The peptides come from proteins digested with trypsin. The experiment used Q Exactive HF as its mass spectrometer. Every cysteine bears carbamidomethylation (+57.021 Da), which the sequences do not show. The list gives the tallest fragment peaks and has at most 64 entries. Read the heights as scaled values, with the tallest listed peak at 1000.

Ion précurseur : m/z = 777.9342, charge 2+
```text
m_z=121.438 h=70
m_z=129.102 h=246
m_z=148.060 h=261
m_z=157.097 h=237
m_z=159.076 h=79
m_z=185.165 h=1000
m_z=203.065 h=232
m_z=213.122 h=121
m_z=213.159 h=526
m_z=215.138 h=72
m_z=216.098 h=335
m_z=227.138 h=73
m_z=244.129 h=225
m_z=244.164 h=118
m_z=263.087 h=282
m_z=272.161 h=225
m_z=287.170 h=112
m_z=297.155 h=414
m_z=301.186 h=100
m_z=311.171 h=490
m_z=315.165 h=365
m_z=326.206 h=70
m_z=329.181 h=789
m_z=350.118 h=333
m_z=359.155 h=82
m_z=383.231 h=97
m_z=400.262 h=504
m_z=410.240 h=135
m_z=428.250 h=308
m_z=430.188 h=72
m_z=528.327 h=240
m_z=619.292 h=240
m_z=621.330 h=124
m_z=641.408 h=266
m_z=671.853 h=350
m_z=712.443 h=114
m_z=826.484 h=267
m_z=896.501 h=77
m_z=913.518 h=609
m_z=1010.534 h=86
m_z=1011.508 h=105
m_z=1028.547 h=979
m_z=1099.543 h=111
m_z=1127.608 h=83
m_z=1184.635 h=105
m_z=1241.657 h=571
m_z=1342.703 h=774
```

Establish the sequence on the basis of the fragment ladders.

In neutral form, the 2+ precursor at m/z 777.9342 has a mass of 1553.854 Da.

y ions read from the C-terminal end; the starting point is water plus a proton (19.018):
y2 244.164: +225.146 = a gap, perhaps K + P
y3 400.262: +156.098 = R
y4 528.327: +128.065 = Q
y5 641.408: +113.081 = L/I
y6 712.443: +71.035 = A
y7 826.484: +114.041 = N
y8 913.518: +87.034 = S
y9 1028.547: +115.029 = D
y10 1127.608: +99.061 = V
y11 1184.635: +57.027 = G
y12 1241.657: +57.022 = G
y13 1342.703: +101.046 = T
From the last y ion to the whole peptide (MH+): 212.16 = a gap, perhaps L/I + V

b ions in order from the N-terminus, measured from a proton (1.007):
b2 213.159: +212.152 = a gap, perhaps L/I + V
b? 428.250: +215.091 = a gap, perhaps N + T, or Q + S

That gives <212.152>TGGVDSNALQR<225.146>; these steps do not settle the rest. Leu and Ile weigh the same, so both are written L.

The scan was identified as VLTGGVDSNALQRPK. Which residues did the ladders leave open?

212.152 = VL (calculated 212.152)
225.146 = PK (calculated 225.148)
The whole peptide comes to 1553.853 Da, against 1553.854 measured.

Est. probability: 99%
Ion assignments: y1-H2O 129.102; GV internal 157.097; TG internal 159.076; a2 185.165; DS internal 203.065; b2 213.159; LT internal 215.138; TGG internal 216.098; y2-NH3 227.138; y2 244.164; LTG internal 272.161; TGGV internal 315.165; LTGG internal 329.181; GVDS internal 359.155; y3 400.262; b5-H2O 410.240; b5 428.250; y4 528.327; y12(2+) 621.330; y5 641.408; y13(2+) 671.853; y6 712.443; y7 826.484; y8-NH3 896.501; y8 913.518; y9-NH3 1011.508; y9 1028.547; y10 1127.608; y11 1184.635; y12 1241.657; y13 1342.703